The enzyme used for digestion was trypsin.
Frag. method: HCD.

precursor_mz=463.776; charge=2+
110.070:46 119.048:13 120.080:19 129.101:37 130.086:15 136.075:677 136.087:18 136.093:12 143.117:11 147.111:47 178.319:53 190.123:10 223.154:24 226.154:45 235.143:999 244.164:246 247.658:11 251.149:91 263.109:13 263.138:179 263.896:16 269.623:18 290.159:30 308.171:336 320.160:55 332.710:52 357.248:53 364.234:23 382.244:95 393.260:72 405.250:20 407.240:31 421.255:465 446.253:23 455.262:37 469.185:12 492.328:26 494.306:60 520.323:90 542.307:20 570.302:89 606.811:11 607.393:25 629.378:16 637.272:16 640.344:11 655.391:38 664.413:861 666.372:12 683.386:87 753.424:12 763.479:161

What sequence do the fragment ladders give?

Charge 2+ and m/z 463.776 put the neutral mass of the precursor at 925.537 Da.

y ladder, starting at 19.018 for water plus a proton, read from the C-terminus:
y1 147.111: +128.093 = K
y2 244.164: +97.053 = P
y3 357.248: +113.084 = L/I
y4 494.306: +137.058 = H
y5 607.393: +113.087 = L/I
y6 664.413: +57.020 = G
y7 763.479: +99.066 = V
Remaining mass between the last y ion and MH+: 163.07 = Y

Start at 1.007 (a proton) and follow the b series from the N-terminus:
b2 263.138: +262.131 = a gap that may be V + Y (this step gives no order)
b3 320.160: +57.022 = G
b5 570.302: +250.142 = a gap that may be H + L/I (this step gives no order)
b6 683.386: +113.084 = L/I
Spacing between the final b ion and MH+ minus water: 225.15 = a gap that may be K + P (this step gives no order)

The assignment is YVGIHIPK, and calculation gives its mass as 925.539 Da. The masses do not tell L from I, so that choice is not read from the ladders.

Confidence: very high, 99%
Annotation:
235.14  a2
664.41  y6
136.08  immonium Y
421.26  internal GIHI
308.17  internal GIH
244.16  y2
263.14  b2
763.48  y7
382.24  y7++
251.15  internal IH
570.30  b5
683.39  b6
494.31  y4
320.16  b3
357.25  y3
332.71  y6++
147.11  y1
110.07  immonium H
226.15  y2-H2O
655.39  a6
455.26  p-NH3++
129.10  y1-H2O
407.24  internal VGIH
607.39  y5
223.15  internal IH-CO
364.23  internal IHI
542.31  a5
130.09  y1-NH3
247.66  y4++